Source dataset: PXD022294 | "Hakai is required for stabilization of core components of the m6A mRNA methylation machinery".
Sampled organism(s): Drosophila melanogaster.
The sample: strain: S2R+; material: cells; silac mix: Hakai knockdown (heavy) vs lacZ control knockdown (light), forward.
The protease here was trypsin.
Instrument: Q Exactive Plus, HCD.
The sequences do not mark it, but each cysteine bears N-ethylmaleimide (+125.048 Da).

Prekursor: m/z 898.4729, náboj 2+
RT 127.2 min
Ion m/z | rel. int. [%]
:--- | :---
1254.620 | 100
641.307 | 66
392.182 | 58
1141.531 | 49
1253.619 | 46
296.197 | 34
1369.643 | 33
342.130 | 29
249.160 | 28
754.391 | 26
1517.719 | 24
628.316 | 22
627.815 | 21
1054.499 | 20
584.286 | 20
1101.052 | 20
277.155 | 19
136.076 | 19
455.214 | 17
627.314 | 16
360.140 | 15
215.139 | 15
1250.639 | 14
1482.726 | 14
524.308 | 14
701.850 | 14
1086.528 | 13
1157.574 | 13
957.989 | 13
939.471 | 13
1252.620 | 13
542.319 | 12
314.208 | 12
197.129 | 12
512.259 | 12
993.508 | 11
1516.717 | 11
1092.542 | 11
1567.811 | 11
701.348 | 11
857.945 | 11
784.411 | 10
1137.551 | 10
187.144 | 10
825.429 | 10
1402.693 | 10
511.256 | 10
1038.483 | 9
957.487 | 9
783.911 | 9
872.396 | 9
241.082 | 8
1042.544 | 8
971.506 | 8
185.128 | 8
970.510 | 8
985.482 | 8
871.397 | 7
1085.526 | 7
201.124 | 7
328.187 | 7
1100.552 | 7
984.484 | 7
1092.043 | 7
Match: LTVLDLSDNALGPNGMR(+10)
ID confidence: 0.99
Alternative assignments: none in contention
Elemental formula: C69[13C]6H128N18[15N]4O26S
Monoisotopic mass: 1794.9174 Da
Error: +7.7 ppm
Bonds covered: 12 of 16
Observed mass: 1794.931 Da
Peak identities:
185.128  y1
187.144  a2
197.129  b2-H2O
201.124  int TV
215.139  b2
296.197  b3-H2O
314.208  b3
328.187  int VLD
524.308  b5-H2O
542.319  b5
584.286  y5
627.815  y12^2+
628.316  y12^2+ isotope
641.307  y6
754.391  y7
825.429  y8
939.471  y9
971.506  b9
1042.544  b10
1054.499  y10
1141.531  y11
1254.620  y12
1369.643  y13
1482.726  y14